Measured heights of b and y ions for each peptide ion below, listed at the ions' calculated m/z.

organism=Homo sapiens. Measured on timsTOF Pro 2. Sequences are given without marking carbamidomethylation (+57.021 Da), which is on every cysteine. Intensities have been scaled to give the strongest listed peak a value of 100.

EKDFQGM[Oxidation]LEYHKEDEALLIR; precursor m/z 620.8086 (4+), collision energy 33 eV
288.2030=36 y2
401.2871=100 y3
514.3712=33 y4
520.2402=21 b4
547.7448=22 b9(2+)
585.4083=58 y5
612.3408=48 y10(2+)
693.8724=60 y11(2+)
705.3203=31 b6
758.3937=21 y12(2+)
814.9358=27 y13(2+)
829.4778=19 y7
852.3557=45 b7
916.9642=32 y15(2+)
958.5204=36 y8
980.9935=31 y16(2+)
1086.6154=27 y9
1223.6743=17 y10

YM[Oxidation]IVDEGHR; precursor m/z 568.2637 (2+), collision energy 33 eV
311.1060=7 b2
424.1901=61 b3
498.2419=55 y4
523.2585=53 b4
613.2689=44 y5
712.3373=100 y6
825.4213=88 y7
972.4567=14 y8

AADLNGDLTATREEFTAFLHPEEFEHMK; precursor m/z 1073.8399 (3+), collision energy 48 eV
542.2569=19 b6
592.2637=60 y9(2+)
881.9165=74 y14(2+)
1046.4612=19 y8
1183.5200=37 y9
1282.1179=100 y21(2+)
1443.6726=16 y11

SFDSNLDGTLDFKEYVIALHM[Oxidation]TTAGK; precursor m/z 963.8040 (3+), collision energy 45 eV
350.1347=63 b3
437.1667=92 b4
437.7262=26 y8(2+)
529.7868=88 y10(2+)
761.3610=84 y7
920.4691=99 y16(2+)
945.4822=60 y9
1058.5663=78 y10
1113.5592=100 y20(2+)
1328.1522=52 y24(2+)

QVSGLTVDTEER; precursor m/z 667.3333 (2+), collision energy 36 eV
372.1878=47 b4
485.2718=40 b5
534.2518=81 y4
586.3195=85 b6
649.2787=64 y5
748.3472=57 y6
849.3948=60 y7
962.4789=55 y8
1019.5004=79 y9
1106.5323=100 y10
1205.6008=30 y11

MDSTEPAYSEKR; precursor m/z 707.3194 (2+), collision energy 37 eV
247.0747=40 b2
303.2139=43 y2
432.2565=16 y3
435.1544=39 b4
519.2885=29 y4
564.1970=28 b5
682.3519=45 y5
732.2869=27 b7
753.3890=37 y6
850.4418=100 y7
979.4843=38 y8
1080.5320=30 y9
1167.5641=30 y10
1282.5909=12 y11